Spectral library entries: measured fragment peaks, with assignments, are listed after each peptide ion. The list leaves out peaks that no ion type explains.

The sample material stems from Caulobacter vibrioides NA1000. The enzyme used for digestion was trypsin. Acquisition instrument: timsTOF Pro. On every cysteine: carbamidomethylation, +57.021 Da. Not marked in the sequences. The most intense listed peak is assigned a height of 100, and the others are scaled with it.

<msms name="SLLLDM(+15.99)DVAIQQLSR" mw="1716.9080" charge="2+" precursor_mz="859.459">
<mz_values>262.151 314.205 342.202 375.238 503.297 542.328 631.343 694.352 744.435 759.404 815.471 903.439 914.534 1012.544 1029.570 1087.564 1176.602 1291.648</mz_values>
<intensity_values>11 42 15 31 23 23 100 18 34 19 79 10 13 11 28 18 11 17</intensity_values>
<ann>"y2" "b3" "int. LLD" "y3" "y4" "b5" "y5" "y12-NH3(2+)" "y6" "y13(2+)" "y7" "b8" "y8" "y9-NH3" "y9" "b10" "y10" "y11"</ann>
</msms>
Probability: 0.99

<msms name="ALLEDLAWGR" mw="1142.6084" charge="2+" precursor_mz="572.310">
<mz_values>215.112 358.160 399.259 401.187 418.224 427.253 489.254 524.270 542.284 585.326 602.339 717.368 726.400 828.410 846.414 959.496</mz_values>
<intensity_values>6 36 5 10 27 7 32 5 22 5 72 100 5 9 92 89</intensity_values>
<ann>"y2-NH3" "int. LED" "a4" "y3-NH3" "y3" "b4" "y4" "b5-H2O" "b5" "y5-NH3" "y5" "y6" "b7" "y7-H2O" "y7" "y8"</ann>
</msms>
Probability: 0.99

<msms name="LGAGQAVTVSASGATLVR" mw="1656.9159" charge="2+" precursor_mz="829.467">
<mz_values>274.185 409.221 427.229 498.262 569.340 580.313 597.330 671.375 680.375 681.354 698.386 699.877 703.403 774.454 779.431 861.478 867.456 960.560 1061.597 1160.666 1231.703 1657.924</mz_values>
<intensity_values>2 2 7 7 3 9 9 3 3 3 6 3 4 6 3 24 2 9 20 9 8 100</intensity_values>
<ann>"y2" "b5-H2O" "b5" "b6" "a7" "b7-NH3" "b7" "y14-H2O(2+)" "y14(2+)" "b8-NH3" "b8" "y15-H2O(2+)" "y7" "y8" "b9-H2O" "y9" "b10-NH3" "y10" "y11" "y12" "y13" "precursor"</ann>
</msms>
Probability: 0.99